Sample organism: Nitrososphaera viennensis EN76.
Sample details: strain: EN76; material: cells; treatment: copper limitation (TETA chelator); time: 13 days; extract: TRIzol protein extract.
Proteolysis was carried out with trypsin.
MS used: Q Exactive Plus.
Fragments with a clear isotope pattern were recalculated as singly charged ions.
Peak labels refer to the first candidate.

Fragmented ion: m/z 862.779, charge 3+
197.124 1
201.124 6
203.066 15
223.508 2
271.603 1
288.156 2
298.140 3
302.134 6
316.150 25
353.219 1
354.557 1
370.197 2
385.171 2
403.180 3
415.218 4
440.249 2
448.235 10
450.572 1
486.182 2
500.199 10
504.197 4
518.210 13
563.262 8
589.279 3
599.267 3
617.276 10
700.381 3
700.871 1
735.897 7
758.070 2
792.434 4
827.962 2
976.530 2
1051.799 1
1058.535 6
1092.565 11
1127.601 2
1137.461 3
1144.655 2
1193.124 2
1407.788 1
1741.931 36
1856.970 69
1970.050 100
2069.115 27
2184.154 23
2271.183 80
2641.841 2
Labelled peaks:
ion	m/z
y18	1970.05
y21	2271.18
y17	1856.97
y16	1741.93
y19	2069.12
b3	316.15
y20	2184.15
b2	203.07
b5	518.21
y20^2	1092.57
y3	448.24
b6	617.28
b5-H2O	500.20
y4	563.26
y13^2	735.90
IS internal	201.12
SDV internal	302.13
y9	1058.54
ISDV internal	415.22
y14^2	792.43
y12^2	700.38
b3-H2O	298.14
b6-H2O	599.27
b4	403.18
y15^2	827.96
y18-H2O^2	976.53
a3	288.16
b4-H2O	385.17
Best match: SDISDVLDSALAGKRPLGLDDC(+57.02)IR
Posterior probability: 99%
Chemical formula: C108H184N32O39S | Cleavages seen: 14 of 23 | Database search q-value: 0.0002 | From protein: Cyclic dehypoxanthine futalosine synthase (cofH3, A0A060HRN3) | Location: 13-36 | Observed mass: 2585.315 Da | Stretches of unproven order: S1-D2, G13-R15, P16-D20, C22-R24